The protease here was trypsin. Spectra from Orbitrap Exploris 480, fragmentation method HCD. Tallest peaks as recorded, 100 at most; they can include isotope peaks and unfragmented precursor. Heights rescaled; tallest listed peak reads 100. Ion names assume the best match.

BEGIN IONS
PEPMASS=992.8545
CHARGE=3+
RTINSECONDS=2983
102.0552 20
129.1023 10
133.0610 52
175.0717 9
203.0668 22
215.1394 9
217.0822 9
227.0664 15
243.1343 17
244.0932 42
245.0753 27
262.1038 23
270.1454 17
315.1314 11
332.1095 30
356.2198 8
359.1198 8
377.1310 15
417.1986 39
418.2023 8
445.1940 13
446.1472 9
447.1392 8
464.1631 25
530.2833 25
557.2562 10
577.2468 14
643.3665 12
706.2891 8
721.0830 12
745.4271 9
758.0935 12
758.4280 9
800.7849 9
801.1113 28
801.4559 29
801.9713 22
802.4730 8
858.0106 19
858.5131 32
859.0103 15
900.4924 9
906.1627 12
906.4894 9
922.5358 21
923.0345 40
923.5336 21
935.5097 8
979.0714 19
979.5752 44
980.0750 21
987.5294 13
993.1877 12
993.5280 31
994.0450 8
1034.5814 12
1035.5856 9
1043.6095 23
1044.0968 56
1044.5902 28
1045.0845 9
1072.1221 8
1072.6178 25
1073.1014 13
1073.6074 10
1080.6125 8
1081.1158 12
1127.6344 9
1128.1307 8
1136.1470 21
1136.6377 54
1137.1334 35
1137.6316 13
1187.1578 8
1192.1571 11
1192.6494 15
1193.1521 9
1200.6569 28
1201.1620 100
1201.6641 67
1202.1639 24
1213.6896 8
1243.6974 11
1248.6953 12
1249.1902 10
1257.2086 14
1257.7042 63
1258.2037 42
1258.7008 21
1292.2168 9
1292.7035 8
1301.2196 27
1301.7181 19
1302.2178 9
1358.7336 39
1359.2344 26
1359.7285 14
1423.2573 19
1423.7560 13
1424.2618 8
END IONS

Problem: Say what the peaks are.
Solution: 102.0552 -> imm. E, 133.0610 -> y1, 175.0717 -> b2, 203.0668 -> int SD, 215.1394 -> int LE-CO, 243.1343 -> int LE, 244.0932 -> y2-H2O, 245.0753 -> y2-NH3, 262.1038 -> y2, 270.1454 -> b3-H2O, 315.1314 -> int EGQ, 332.1095 -> int SDE, 356.2198 -> int LEI, 359.1198 -> y3-H2O, 377.1310 -> y3, 417.1986 -> b4, 418.2023 -> b4 isotope, 445.1940 -> int ELSD, 446.1472 -> y4-H2O, 447.1392 -> y4-NH3, 464.1631 -> y4, 530.2833 -> b5, 577.2468 -> y5, 643.3665 -> b6, 706.2891 -> y6, 801.4559 -> b14²⁺, 858.0106 -> b15²⁺, 858.5131 -> b15²⁺ isotope, 859.0103 -> b15²⁺ 2nd isotope, 922.5358 -> b16²⁺, 923.0345 -> b16²⁺ isotope, 923.5336 -> b16²⁺ 2nd isotope, 979.0714 -> b17²⁺, 1034.5814 -> b18-H2O²⁺, 1043.6095 -> b18²⁺, 1072.1221 -> b19²⁺, 1127.6344 -> b20-NH3²⁺, 1128.1307 -> b20-NH3²⁺ isotope, 1136.1470 -> b20²⁺, 1192.1571 -> b21-NH3²⁺, 1192.6494 -> b21-NH3²⁺ isotope, 1193.1521 -> b21-NH3²⁺ 2nd isotope, 1200.6569 -> b21²⁺, 1213.6896 -> b11, 1248.6953 -> b22-NH3²⁺, 1249.1902 -> b22-NH3²⁺ isotope, 1257.2086 -> b22²⁺, 1292.2168 -> b23-NH3²⁺

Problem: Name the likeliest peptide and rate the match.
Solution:
* SSLEILKNKAEKFLLELEGQELSDEN [high]

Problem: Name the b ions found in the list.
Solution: b2, b4, b5, b6, b11, b14, b15, b16, b17, b18, b19, b20, b21 and b22.

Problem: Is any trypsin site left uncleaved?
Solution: 3, located after K7, K9 and K12.

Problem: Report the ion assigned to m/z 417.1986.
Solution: The ion b4 gives the peak at m/z 417.1986; it corresponds to the first 4 residues (SSLE), charge 1+.

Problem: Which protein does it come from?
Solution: DNA-directed RNA polymerase subunit Rpo3 (rpoD, Q6LXM8, Methanococcus maripaludis), residues 155 to 180.